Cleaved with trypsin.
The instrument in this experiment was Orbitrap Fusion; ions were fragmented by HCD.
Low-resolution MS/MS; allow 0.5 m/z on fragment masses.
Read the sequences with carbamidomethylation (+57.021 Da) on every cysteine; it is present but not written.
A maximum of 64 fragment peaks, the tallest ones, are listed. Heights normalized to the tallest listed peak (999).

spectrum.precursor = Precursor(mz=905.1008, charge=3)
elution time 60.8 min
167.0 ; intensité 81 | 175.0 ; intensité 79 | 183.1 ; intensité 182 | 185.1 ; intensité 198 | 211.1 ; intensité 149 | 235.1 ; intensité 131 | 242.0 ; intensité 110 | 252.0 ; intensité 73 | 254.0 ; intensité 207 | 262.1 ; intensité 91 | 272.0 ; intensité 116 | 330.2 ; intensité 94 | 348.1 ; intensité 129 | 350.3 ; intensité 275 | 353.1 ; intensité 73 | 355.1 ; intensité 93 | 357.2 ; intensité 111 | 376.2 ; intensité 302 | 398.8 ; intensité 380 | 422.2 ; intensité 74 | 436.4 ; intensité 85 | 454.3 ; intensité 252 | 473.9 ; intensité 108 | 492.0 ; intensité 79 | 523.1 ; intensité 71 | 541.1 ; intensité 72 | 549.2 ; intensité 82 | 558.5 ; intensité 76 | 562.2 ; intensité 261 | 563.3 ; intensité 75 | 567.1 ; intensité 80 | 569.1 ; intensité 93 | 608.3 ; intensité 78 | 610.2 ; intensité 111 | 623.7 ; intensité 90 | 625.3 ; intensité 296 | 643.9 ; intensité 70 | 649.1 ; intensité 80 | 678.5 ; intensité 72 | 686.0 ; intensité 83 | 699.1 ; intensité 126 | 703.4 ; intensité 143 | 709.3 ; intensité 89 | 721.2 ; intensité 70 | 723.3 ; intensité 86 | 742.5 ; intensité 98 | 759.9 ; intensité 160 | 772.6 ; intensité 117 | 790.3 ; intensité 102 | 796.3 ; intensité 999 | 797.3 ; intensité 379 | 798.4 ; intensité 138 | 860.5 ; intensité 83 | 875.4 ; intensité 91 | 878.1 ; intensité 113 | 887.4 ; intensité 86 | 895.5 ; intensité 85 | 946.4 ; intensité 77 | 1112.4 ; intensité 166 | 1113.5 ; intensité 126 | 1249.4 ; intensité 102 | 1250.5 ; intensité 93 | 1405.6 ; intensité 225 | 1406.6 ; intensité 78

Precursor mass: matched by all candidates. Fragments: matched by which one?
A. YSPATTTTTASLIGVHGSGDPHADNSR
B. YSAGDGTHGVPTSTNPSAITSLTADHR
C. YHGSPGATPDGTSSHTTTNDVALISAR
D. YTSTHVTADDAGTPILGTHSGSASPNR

Candidate A. Matched b and y ion counts: 17 for A, 4 for B, 5 for C and 5 for D.

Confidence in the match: 99%
Ions assigned: 796.3 -> y(7) | 398.8 -> y(7)++ | 797.3 -> y(7) 13C | 376.2 -> y(3) | 350.3 -> y(6)++ | 562.2 -> y(5) | 1405.6 -> y(14) | 1112.4 -> y(11) | 759.9 -> y(15)++ | 703.4 -> y(14)++ | 348.1 -> b(3) | 1113.5 -> y(11) 13C | 1249.4 -> y(12) | 1250.5 -> y(12) 13C | 262.1 -> y(2) | 895.5 -> y(18)++ | 175.0 -> y(1) | 1406.6 -> y(14) 13C | 946.4 -> y(19)++ | 563.3 -> y(5) 13C